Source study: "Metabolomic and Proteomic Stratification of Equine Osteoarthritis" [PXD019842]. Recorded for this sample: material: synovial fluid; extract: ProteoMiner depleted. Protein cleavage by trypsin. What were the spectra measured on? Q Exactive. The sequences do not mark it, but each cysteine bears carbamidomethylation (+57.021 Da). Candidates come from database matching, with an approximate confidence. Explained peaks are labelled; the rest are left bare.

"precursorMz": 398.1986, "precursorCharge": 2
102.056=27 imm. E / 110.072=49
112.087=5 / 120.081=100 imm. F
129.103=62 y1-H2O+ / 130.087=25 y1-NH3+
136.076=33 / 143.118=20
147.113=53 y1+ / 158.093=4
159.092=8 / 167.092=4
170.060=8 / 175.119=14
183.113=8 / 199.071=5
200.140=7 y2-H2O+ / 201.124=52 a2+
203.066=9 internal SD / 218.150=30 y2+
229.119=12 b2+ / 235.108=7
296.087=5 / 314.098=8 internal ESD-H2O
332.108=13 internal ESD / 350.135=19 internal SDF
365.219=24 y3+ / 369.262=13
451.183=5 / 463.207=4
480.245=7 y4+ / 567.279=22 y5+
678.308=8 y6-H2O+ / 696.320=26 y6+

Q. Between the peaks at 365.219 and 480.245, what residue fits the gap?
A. A difference of 115.026 is observed; it matches aspartate (D), residue mass 115.027.

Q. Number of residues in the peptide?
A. Peptide length = 7 residues.

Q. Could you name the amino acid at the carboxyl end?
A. Lysine, written K.

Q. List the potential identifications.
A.
1. VESDFAK (firm)